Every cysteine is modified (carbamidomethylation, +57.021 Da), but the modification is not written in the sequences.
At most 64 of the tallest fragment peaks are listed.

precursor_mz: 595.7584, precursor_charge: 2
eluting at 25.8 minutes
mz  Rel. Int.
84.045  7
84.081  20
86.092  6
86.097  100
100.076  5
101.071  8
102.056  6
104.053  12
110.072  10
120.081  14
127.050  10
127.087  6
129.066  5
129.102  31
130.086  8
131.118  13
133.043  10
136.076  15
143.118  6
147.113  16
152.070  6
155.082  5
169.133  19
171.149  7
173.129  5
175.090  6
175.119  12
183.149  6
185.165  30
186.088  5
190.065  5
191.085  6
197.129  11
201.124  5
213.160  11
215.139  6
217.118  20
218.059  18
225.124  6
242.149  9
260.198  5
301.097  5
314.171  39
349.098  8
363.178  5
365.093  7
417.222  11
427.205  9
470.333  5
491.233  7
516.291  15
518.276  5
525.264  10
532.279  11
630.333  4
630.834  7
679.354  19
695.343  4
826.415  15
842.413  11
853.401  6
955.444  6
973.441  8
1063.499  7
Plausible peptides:
1) CGM[Oxidation]FYVNQR, 0.99
Modified residues: oxidation on M3 | Formula: C50H75N15O15S2 | Error: +1.2 ppm | Intensity explained: 25% | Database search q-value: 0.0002 | Protein: Small ribosomal subunit protein uS2 (rpsB, B0MDL9) | Measured neutral mass: 1189.502 Da
Interpreted peaks: 175.119 y1 | 417.222 y3 | 516.291 y4 | 679.354 y5 | 826.415 y6 | 973.441 y7 | 218.059 b2 | 365.093 b3 | 301.097 b3-CH4SO | 133.043 a1 | 190.065 a2 | 84.045 Q-NH3 immonium | 101.071 Q immonium | 104.053 M immonium | 120.081 F immonium | 136.076 Y immonium

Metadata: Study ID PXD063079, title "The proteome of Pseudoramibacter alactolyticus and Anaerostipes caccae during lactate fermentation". Species listed for the study: Anaerostipes caccae and Pseudoramibacter alactolyticus. Proteomics of the chain-elongating bacteria Pseudoramibacter alactolyticus and Anaerostipes caccae grown on lactate with added acetate. For P. alactolyticus, the effect of leaving out acetate on the soluble proteome was also tested by comparing cultures grown on lactate with and without acetate. Digestion was done with trypsin. The measurements used Q Exactive as the mass spectrometer and HCD for fragmentation.